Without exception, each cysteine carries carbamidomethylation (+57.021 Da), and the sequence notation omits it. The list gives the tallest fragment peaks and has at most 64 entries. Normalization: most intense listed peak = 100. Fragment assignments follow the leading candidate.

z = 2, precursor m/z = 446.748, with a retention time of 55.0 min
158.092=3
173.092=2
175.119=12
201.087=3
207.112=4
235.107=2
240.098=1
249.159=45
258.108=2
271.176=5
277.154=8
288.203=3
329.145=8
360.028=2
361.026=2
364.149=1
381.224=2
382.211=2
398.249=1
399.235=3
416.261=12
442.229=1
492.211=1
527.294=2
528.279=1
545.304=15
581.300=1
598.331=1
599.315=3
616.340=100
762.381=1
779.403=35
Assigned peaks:
y1-NH3+: 158.092
int AE-CO: 173.092
y1+: 175.119
int AE: 201.087
int YA-CO: 207.112
int YA: 235.107
int EQ-H2O: 240.098
a2+: 249.159
int EQ: 258.108
y2-NH3+: 271.176
b2+: 277.154
y2+: 288.203
int AEQ: 329.145
int YAE: 364.149
y3-H2O+: 398.249
y3-NH3+: 399.235
y3+: 416.261
int AEQI: 442.229
int YAEQ: 492.211
y4-H2O+: 527.294
y4-NH3+: 528.279
y4+: 545.304
y5-H2O+: 598.331
y5-NH3+: 599.315
y5+: 616.340
y6-NH3+: 762.381
y6+: 779.403
Potential peptides:
1. LYAEQIR [confident]
Elemental formula: C40H65N11O12; Monoisotopic mass: 891.4814 Da; Bonds covered: 6 of 6; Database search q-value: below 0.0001; Protein: Pyruvate dehydrogenase E1 component (aceE, Q59637); Residues: 802-808; Precursor neutral mass: 891.481 Da; Residues whose order the peaks leave open: none

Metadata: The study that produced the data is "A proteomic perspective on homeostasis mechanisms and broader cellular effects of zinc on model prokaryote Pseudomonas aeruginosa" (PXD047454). The biological material was derived from Pseudomonas aeruginosa PAO1. Sample conditions: material: cells; medium: M9 minimal medium; time: 16 h (mid-log phase). enzyme=trypsin. Instrument of acquisition: Q Exactive.